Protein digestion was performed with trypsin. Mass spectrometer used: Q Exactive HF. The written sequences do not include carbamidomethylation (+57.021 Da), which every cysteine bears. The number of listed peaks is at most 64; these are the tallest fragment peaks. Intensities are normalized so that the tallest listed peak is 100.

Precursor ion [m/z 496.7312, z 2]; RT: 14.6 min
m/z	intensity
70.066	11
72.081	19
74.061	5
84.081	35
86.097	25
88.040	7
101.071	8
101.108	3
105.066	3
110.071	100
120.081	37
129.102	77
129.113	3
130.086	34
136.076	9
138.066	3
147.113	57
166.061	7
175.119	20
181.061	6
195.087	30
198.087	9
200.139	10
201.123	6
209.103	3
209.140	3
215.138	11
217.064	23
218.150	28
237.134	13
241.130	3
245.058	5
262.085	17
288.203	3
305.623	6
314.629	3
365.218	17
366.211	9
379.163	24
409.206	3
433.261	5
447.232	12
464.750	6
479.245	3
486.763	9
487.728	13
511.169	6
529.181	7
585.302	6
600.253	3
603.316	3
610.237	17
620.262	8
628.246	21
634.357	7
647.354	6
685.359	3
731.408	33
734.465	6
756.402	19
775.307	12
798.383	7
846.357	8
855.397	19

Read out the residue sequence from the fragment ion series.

At charge 2+, a precursor m/z of 496.7312 gives a neutral mass of 991.448 Da.

y ions, from the C-terminus, starting at water plus a proton (19.018):
y1 147.113: +128.095 = K
y2 218.150: +71.037 = A
y3 365.218: +147.068 = F
y 798.383: +433.165 = a stretch of undetermined residues
y 855.397: +57.014 = G
Between the last y ion and the whole peptide (MH+): 137.06 = H

The b ladder begins at 1.007 (a proton) and is read from the N-terminus:
b2 195.087: +194.080 = maybe G + H; order not shown
b 529.181: +334.094 = a stretch of undetermined residues
b 628.246: +99.065 = V
b 846.357: +218.111 = maybe A + F; order not shown
MH+ minus water minus the last b ion: 128.09 = K

Combined: HG[334.094 Da]VFAK. These steps give only the mass of each gap.

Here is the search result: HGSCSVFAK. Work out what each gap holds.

334.094 Da is SC(+57.02)S, whose residues add up to 334.095.
Calculated mass 991.455 Da; observed 991.448 Da.

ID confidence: 0.90
Fragment annotation: [(147.113, "y1"), (218.150, "y2"), (365.218, "y3"), (798.383, "y7"), (855.397, "y8"), (195.087, "b2"), (529.181, "b5"), (628.246, "b6"), (314.629, "b6^2+"), (846.357, "b8"), (129.102, "y1-18"), (130.086, "y1-17"), (200.139, "y2-18"), (201.123, "y2-17"), (511.169, "b5-18"), (610.237, "b6-18"), (305.623, "b6-18^2+"), (600.253, "a6"), (487.728, "precursor-18^2+"), (72.081, "V immonium"), (84.081, "K-17 immonium"), (101.108, "K immonium"), (110.071, "H immonium"), (120.081, "F immonium")]